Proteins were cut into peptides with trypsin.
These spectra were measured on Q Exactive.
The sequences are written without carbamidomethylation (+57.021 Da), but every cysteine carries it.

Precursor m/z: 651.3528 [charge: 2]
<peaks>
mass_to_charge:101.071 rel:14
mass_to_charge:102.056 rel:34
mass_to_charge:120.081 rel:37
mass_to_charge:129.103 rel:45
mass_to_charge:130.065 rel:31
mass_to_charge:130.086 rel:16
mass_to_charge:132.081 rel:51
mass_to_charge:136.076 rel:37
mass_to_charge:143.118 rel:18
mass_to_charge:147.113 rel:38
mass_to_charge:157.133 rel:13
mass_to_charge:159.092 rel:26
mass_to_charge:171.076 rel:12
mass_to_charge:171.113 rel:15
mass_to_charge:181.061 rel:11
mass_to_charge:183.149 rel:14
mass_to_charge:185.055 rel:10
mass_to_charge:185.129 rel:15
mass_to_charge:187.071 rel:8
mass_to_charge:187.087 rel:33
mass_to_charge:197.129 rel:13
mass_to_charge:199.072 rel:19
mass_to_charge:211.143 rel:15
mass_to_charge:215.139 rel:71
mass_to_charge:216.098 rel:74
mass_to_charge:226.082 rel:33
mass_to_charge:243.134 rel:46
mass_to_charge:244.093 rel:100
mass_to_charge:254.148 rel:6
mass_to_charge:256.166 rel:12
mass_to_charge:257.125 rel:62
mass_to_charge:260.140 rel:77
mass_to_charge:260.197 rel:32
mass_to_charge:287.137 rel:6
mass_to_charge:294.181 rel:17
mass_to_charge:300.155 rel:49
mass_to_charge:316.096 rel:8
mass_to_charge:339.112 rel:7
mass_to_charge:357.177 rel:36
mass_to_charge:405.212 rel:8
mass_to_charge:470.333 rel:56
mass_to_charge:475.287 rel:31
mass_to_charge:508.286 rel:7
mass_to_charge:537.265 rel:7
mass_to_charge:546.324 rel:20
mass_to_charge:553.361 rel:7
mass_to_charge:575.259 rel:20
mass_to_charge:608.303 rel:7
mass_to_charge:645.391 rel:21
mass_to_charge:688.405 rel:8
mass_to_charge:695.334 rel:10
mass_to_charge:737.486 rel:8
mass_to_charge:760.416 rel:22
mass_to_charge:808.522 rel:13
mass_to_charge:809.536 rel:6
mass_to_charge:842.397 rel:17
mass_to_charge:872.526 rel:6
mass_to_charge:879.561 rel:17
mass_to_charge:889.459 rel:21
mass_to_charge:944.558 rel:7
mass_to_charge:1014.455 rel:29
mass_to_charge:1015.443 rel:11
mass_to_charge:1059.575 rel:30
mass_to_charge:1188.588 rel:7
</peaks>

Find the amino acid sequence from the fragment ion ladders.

For the precursor at m/z 651.3528 in charge state 2+, the neutral mass is 1300.691 Da.

The y series goes from the C-terminus, and its starting value is water plus a proton (19.018):
y1 147.113: +128.095 = K
y2 260.197: +113.084 = L/I
y4 475.287: +215.090 = a gap, perhaps N + T, or Q + S
y5 546.324: +71.037 = A
y6 645.391: +99.067 = V
y7 760.416: +115.025 = D
y8 889.459: +129.043 = E
y10 1059.575: +170.116 = a gap, perhaps A + V, or G + L/I
Going from the last y ion to the whole peptide (MH+): 242.12 = a gap, perhaps E + L/I, or K + N

Start at 1.007 (a proton) and follow the b series from the N-terminus:
b2 243.134: +242.127 = a gap, perhaps E + L/I, or K + N
b3 300.155: +57.021 = G

Across the two ladders, b 300.155 to the complement of y 889.459: 113.09 = L/I

Partial sequence: [242.127]GLEDVA[215.090]LK. L stands for leucine or isoleucine, which have the same mass.

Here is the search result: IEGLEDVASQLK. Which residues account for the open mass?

IE accounts for the 242.127 gap (calc. 242.127).
SQ accounts for the 215.090 gap (calc. 215.091).
Peptide mass: 1300.687 Da (calculated).

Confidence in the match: very high
Labelled peaks: Imm-Q = 101.071, Imm-E = 102.056, y1-H2O = 129.103, y1-NH3 = 130.086, y1 = 147.113, a2 = 215.139, b2 = 243.134, y2 = 260.197, internal ASQ = 287.137, b3 = 300.155, y4 = 475.287, y5 = 546.324, y6 = 645.391, y7 = 760.416, y8 = 889.459, y10 = 1059.575
Likely co-fragmented peptide: TWGDFSANEFK (2+, m/z 651.30): y2 = 294.181, y4 = 537.265, y5 = 608.303, y6 = 695.334, y9 = 1014.455